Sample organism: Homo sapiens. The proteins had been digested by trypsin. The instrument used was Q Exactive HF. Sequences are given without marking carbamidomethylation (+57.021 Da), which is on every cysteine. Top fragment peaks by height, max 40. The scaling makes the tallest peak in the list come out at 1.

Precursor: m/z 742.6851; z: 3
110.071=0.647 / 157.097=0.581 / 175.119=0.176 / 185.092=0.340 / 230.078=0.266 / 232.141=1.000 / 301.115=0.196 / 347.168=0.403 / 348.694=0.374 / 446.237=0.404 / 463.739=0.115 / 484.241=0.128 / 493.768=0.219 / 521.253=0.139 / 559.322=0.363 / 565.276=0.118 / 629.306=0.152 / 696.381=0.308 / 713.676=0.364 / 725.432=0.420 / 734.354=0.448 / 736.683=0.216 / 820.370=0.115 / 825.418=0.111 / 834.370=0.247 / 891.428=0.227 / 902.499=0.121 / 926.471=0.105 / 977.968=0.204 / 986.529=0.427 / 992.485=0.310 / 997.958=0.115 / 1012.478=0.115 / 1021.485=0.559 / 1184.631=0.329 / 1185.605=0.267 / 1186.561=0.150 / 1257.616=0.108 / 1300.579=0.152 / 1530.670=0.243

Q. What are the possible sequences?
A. SPSGSQRPSVSDDTEHLVN[Deamidated]GR
Conf.: high, 99%

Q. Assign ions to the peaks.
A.
m/z 175.119: y1
m/z 232.141: y2
m/z 347.168: y3
m/z 446.237: y4
m/z 559.322: y5
m/z 696.381: y6
m/z 348.694: y6++
m/z 825.418: y7
m/z 926.471: y8
m/z 463.739: y8++
m/z 521.253: y9++
m/z 977.968: y18++
m/z 1021.485: y19++
m/z 713.676: y20+++
m/z 185.092: b2
m/z 1300.579: b13
m/z 1530.670: b15
m/z 834.370: b16++
m/z 997.958: b19++
m/z 1012.478: y19-H2O++
m/z 157.097: a2
m/z 736.683: precursor-H2O+++
m/z 110.071: imm. H